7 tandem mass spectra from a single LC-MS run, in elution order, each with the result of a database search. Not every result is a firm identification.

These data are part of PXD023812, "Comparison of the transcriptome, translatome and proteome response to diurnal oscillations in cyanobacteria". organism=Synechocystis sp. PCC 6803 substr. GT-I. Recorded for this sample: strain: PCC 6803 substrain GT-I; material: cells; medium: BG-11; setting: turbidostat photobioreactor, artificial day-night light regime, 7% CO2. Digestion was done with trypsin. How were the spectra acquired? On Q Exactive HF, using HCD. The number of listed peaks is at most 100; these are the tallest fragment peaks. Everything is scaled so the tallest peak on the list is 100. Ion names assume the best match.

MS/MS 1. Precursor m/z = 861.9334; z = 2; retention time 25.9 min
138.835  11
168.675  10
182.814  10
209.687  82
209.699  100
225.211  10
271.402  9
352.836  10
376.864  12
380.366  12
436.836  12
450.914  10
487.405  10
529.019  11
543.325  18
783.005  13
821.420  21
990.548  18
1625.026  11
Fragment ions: 543.33 [y(5)], 990.55 [y(10)]
Likeliest peptide: QM(+15.99)IGATDPHAAAPGTIR [0.60] or none of these [0.40]

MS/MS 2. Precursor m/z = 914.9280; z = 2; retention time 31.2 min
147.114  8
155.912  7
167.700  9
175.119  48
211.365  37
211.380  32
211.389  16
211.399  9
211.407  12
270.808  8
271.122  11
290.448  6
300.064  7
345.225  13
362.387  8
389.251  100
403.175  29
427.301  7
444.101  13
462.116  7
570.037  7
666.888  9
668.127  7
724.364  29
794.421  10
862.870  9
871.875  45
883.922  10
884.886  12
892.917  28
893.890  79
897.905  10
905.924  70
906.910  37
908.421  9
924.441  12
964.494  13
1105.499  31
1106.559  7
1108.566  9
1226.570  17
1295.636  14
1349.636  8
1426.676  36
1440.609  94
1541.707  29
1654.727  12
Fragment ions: 175.12 [y(1) +R], 389.25 [y(3) +LT], 724.36 [y(6) +YGD], 924.44 [y(8) +AE], 1226.57 [y(11) +SNT], 1426.68 [y(13) +SI], 1541.71 [y(14) +D], 403.18 [b(3) +MRD], 1105.50 [b(10)], 1440.61 [b(13) +YGD], 1654.73 [b(15) +LT], 271.12 [b(2)-NH3], 905.92 [p-H2O²⁺]
Likeliest peptide: MRDSISNTAEYGDLTR [0.90]
Monoisotopic mass: 1827.8421 Da
Error: -0.4 ppm
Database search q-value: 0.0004
From protein: Ketol-acid reductoisomerase (NADP(+)) (ilvC, P29107)

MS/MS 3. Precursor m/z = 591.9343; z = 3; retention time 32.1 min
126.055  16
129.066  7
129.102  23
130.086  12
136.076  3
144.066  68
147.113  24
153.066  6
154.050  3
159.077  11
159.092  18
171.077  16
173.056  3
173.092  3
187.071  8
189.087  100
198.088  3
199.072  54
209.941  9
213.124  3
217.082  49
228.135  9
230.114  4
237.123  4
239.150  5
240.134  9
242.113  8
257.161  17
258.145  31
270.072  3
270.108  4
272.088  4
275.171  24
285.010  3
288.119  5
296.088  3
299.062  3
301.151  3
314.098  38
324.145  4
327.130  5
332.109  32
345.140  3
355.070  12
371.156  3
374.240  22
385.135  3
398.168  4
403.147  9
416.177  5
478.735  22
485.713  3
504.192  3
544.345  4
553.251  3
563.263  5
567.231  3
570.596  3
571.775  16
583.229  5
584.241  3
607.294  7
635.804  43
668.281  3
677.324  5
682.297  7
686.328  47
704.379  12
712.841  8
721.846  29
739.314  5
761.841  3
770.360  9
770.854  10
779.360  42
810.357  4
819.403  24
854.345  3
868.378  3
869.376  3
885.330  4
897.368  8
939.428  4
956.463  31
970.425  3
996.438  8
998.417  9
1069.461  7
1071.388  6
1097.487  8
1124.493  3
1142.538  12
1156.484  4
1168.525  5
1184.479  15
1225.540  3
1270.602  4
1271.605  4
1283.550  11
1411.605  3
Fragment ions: 147.11 [y(1) +K], 275.17 [y(2) +Q], 374.24 [y(3) +V], 544.35 [y(5) +GI], 704.38 [y(6) +C(+57.02)], 819.40 [y(7) +D], 956.46 [y(8) +H], 478.74 [y(8)²⁺], 1142.54 [y(9) +W], 571.78 [y(9)²⁺], 607.29 [y(10)²⁺ +A], 1270.60 [y(11) +G], 635.80 [y(11)²⁺], 686.33 [y(12)²⁺ +T], 721.85 [y(13)²⁺ +A], 779.36 [y(14)²⁺ +D], 217.08 [b(2) +DT], 332.11 [b(3) +D], 403.15 [b(4) +A], 504.19 [b(5) +T], 129.10 [y(1)-H2O], 130.09 [y(1)-NH3], 257.16 [y(2)-H2O], 258.15 [y(2)-NH3], 939.43 [y(8)-NH3], 563.26 [y(9)-NH3²⁺], 677.32 [y(12)-H2O²⁺], 712.84 [y(13)-H2O²⁺], 770.36 [y(14)-H2O²⁺], 770.85 [y(14)-NH3²⁺], 199.07 [b(2)-H2O], 314.10 [b(3)-H2O], 385.14 [b(4)-H2O], 189.09 [a(2)], 129.07 [internal-GA], 159.08 [internal-TG], 173.09 [internal-AT], 187.07 [internal-DA], 228.14 [internal-VQ], 230.11 [internal-ATG], 270.11 [internal-TDA-H2O], 288.12 [internal-TDA], 301.15 [internal-ATGA], 324.15 [internal-WH], 345.14 [internal-DATG], 159.09 [imm W], 1271.61 [y(11)+i]
Likeliest peptide: DTDATGAWHDC(+57.02)GIVQK [0.99]
Monoisotopic mass: 1772.7788 Da
Error: +1.3 ppm
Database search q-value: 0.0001
From protein: Delta-aminolevulinic acid dehydratase (hemB, P77969)

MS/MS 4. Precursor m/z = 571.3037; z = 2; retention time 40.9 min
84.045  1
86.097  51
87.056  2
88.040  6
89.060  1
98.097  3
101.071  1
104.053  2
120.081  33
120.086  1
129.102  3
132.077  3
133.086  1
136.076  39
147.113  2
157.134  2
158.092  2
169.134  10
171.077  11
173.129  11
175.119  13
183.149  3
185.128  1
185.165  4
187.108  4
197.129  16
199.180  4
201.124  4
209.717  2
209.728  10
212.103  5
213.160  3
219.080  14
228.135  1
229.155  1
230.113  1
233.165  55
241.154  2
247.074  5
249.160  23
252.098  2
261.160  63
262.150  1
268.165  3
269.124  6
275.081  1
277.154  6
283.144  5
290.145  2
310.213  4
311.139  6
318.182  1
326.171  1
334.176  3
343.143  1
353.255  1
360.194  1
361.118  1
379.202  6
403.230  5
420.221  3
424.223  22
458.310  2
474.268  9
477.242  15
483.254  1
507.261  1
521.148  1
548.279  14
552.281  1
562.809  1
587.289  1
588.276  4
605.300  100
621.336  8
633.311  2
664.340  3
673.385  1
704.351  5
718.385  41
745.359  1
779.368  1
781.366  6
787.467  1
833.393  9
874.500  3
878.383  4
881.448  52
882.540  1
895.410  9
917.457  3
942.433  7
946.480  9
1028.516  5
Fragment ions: 175.12 [y(1) +R], 420.22 [y(4) +TSG], 477.24 [y(5) +G], 548.28 [y(6) +A], 605.30 [y(7) +G], 718.39 [y(8) +I], 881.45 [y(9) +Y], 1028.52 [y(10) +F], 261.16 [b(2) +LF], 424.22 [b(3) +Y], 158.09 [y(1)-NH3], 587.29 [y(7)-H2O], 588.28 [y(7)-NH3], 233.17 [a(2)], 212.10 [internal-AGT-H2O], 230.11 [internal-AGT], 249.16 [internal-YI-CO], 277.15 [internal-YI], 283.14 [internal-FY-CO], 311.14 [internal-FY], 334.18 [internal-YIG], 86.10 [imm L/I], 120.08 [imm F], 136.08 [imm Y]
Likeliest peptide: LFYIGAGTSGR [0.99]
Monoisotopic mass: 1140.5928 Da
Error: +0.1 ppm
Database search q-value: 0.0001
From protein: N-acetylmuramic acid 6-phosphate etherase (murQ, P73585)
Another precursor seems to contribute: DMNC(+57.02)FALDR [z=2] - 247.07 [b(2)], 290.15 [y(2)], 361.12 [b(3)], 403.23 [y(3)], 474.27 [y(4)], 521.15 [b(4)], 621.34 [y(5)], 781.37 [y(6)], 895.41 [y(7)]

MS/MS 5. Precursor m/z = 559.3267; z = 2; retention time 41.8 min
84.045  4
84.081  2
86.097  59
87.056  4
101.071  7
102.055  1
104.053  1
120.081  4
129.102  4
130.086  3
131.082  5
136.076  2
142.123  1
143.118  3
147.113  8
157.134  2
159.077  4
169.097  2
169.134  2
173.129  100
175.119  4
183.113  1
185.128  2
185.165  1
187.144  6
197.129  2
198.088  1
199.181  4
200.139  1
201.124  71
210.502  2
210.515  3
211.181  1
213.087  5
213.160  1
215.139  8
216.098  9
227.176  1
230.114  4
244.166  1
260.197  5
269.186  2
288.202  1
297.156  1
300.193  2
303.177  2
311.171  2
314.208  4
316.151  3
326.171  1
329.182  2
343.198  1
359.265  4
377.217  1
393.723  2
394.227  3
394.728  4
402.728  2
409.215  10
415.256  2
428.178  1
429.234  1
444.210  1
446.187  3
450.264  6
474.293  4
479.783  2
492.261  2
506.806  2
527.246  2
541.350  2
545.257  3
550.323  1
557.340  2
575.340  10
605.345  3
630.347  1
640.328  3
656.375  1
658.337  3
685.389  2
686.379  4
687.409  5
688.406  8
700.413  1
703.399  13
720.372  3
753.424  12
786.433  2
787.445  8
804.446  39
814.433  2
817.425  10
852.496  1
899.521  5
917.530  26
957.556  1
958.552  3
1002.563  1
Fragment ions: 147.11 [y(1) +K], 260.20 [y(2) +L], 359.27 [y(3) +V], 474.29 [y(4) +D], 575.34 [y(5) +T], 703.40 [y(6) +Q], 804.45 [y(7) +T], 402.73 [y(7)²⁺], 917.53 [y(8) +L], 201.12 [b(2) +SL], 314.21 [b(3) +L], 415.26 [b(4) +T], 129.10 [y(1)-H2O], 130.09 [y(1)-NH3], 685.39 [y(6)-H2O], 686.38 [y(6)-NH3], 343.20 [y(6)-H2O²⁺], 786.43 [y(7)-H2O], 393.72 [y(7)-H2O²⁺], 899.52 [y(8)-H2O], 450.26 [y(8)-H2O²⁺], 506.81 [y(9)-H2O²⁺], 183.11 [b(2)-H2O], 173.13 [a(2)], 550.32 [p-H2O²⁺], 185.17 [internal-VL-CO], 187.14 [internal-LT-CO], 197.13 [internal-LT-H2O], 199.18 [internal-LL-CO], 213.16 [internal-VL], 215.14 [internal-LT], 227.18 [internal-LL], 230.11 [internal-TQ], 316.15 [internal-TDV], 429.23 [internal-TDVL], 444.21 [internal-QTDV], 446.19 [internal-TQTD], 84.05 [imm Q-NH3], 84.08 [imm K-NH3], 86.10 [imm L/I], 101.07 [imm Q]
Likeliest peptide: SLLTQTDVLK [0.99]
Monoisotopic mass: 1116.6390 Da
Error: -0.2 ppm
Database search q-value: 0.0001
From protein: Slr1648 protein (slr1648, P74370)

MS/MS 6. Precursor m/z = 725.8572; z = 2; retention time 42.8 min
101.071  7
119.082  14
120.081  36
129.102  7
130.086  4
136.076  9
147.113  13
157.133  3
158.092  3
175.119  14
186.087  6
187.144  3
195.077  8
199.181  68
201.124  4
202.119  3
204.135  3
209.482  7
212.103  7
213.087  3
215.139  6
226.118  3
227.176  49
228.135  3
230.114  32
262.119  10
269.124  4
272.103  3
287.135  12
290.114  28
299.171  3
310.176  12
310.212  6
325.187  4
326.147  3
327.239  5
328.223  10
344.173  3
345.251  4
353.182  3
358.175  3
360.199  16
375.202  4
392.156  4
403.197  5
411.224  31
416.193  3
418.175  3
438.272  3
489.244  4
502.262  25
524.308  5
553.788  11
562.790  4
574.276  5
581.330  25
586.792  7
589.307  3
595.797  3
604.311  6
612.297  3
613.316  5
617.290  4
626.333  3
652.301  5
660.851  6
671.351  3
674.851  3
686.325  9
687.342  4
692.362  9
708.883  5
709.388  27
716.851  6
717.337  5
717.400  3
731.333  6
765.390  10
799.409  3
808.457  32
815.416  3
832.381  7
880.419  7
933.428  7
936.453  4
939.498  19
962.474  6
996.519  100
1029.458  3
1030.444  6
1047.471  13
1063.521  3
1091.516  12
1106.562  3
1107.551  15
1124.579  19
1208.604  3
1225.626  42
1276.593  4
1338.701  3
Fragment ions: 175.12 [y(1) +R], 360.20 [y(3) +GQ], 489.24 [y(4) +E], 652.30 [y(5) +Y], 765.39 [y(6) +L], 880.42 [y(7) +D], 358.18 [b(3) +(-17.03)-QVF], 686.33 [b(6) +GRD], 799.41 [b(7) +L], 962.47 [b(8) +Y], 1091.52 [b(9) +E], 1276.59 [b(11) +GQ], 158.09 [y(1)-NH3], 612.30 [y(10)-NH3²⁺], 1063.52 [a(9)], 716.85 [p-H2O²⁺], 717.34 [p-NH3²⁺], 101.07 [imm Q], 120.08 [imm F], 136.08 [imm Y]
Likeliest peptide: (-17.03)-QVFGRDLYEGQR [0.99]
Monoisotopic mass: 1449.7001 Da
Error: -0.2 ppm
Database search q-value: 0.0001
From protein: Phycobiliprotein ApcE (apcE, Q55544)
Another precursor seems to contribute: LLTQGMVQGITYK [z=2] - 147.11 [y(1)], 227.18 [b(2)], 310.18 [y(2)], 328.22 [b(3)], 411.22 [y(3)], 524.31 [y(4)], 581.33 [y(5)], 709.39 [y(6)], 808.46 [y(7)], 939.50 [y(8)], 996.52 [y(9)], 1124.58 [y(10)], 1225.63 [y(11)], 1338.70 [y(12)]

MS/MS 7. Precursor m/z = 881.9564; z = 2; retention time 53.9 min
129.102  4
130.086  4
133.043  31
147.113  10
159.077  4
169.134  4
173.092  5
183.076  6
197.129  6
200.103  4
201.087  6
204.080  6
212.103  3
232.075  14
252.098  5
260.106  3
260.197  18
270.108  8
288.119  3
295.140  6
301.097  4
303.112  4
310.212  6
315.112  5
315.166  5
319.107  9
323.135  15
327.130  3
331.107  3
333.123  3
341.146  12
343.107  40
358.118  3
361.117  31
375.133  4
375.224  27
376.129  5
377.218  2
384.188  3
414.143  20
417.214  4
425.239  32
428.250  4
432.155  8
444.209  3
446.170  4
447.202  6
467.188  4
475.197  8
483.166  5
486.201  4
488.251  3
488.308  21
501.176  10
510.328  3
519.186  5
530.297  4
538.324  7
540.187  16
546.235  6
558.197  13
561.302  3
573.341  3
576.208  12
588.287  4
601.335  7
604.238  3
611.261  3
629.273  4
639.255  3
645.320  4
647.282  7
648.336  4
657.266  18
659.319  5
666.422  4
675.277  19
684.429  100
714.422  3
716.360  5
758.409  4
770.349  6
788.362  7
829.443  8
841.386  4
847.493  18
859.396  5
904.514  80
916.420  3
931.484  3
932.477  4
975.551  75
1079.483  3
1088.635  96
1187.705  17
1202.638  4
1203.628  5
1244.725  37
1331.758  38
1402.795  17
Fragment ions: 147.11 [y(1) +K], 260.20 [y(2) +L], 375.22 [y(3) +D], 488.31 [y(4) +I], 684.43 [y(6) +PV], 847.49 [y(7) +Y], 904.51 [y(8) +G], 975.55 [y(9) +A], 1088.64 [y(10) +L], 1187.71 [y(11) +V], 1244.73 [y(12) +G], 1331.76 [y(13) +S], 1402.80 [y(14) +A], 201.09 [b(2) +EA], 361.12 [b(3) +C(+57.02)], 432.16 [b(4) +A], 519.19 [b(5) +S], 576.21 [b(6) +G], 675.28 [b(7) +V], 788.36 [b(8) +L], 859.40 [b(9) +A], 916.42 [b(10) +G], 1079.48 [b(11) +Y], 129.10 [y(1)-H2O], 130.09 [y(1)-NH3], 666.42 [y(6)-H2O], 183.08 [b(2)-H2O], 343.11 [b(3)-H2O], 414.14 [b(4)-H2O], 501.18 [b(5)-H2O], 558.20 [b(6)-H2O], 657.27 [b(7)-H2O], 770.35 [b(8)-H2O], 841.39 [b(9)-H2O], 173.09 [a(2)], 333.12 [a(3)], 647.28 [a(7)], 159.08 [internal-AS], 169.13 [internal-PV-CO], 197.13 [internal-PV], 204.08 [internal-AC(+57.02)-CO], 232.08 [internal-AC(+57.02)], 301.10 [internal-C(+57.02)AS-H2O], 303.11 [internal-AC(+57.02)A], 310.21 [internal-PVI], 315.17 [internal-ASGV], 319.11 [internal-C(+57.02)AS], 376.13 [internal-C(+57.02)ASG], 417.21 [internal-GYPV], 425.24 [internal-PVID], 538.32 [internal-PVIDL], 133.04 [imm C(cam)]
Likeliest peptide: EAC(+57.02)ASGVLAGYPVIDLK [0.99]
Monoisotopic mass: 1761.8971 Da
Error: +0.6 ppm
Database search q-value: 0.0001
From protein: Elongation factor G 2 (fusB, P74228)